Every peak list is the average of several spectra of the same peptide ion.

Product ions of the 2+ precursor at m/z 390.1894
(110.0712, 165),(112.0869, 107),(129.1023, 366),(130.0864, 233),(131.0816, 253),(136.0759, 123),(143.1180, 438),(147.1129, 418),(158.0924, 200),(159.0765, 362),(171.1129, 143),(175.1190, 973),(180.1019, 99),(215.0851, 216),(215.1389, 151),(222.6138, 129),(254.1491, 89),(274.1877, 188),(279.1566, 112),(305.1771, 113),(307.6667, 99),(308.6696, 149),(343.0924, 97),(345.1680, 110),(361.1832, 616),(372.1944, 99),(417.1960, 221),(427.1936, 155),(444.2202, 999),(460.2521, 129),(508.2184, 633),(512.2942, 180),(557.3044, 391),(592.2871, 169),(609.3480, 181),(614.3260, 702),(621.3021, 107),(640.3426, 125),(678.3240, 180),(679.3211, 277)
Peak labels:
112.0869	imm R-NH3
131.0816	a2
158.0924	y1-NH3
159.0765	b2
175.1190	y1
254.1491	b3-H2O
361.1832	y3
444.2202	y4-CH4SO
508.2184	y4
557.3044	y5-CH4SO
614.3260	y6-CH4SO
621.3021	y5
678.3240	y6
Match: TGLM[Oxidation]GER
Match probability: 99%
Other contenders: nothing close
PTMs: oxidation on M4 | Formula: C30H54N10O12S | Share of listed intensity explained: 53% | Bond coverage: 5 of 6 | From protein: Alkyl hydroperoxide reductase subunit F (ahpF, P35340)

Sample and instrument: Taxon: Escherichia coli. For these spectra the fragmentation method was HCD.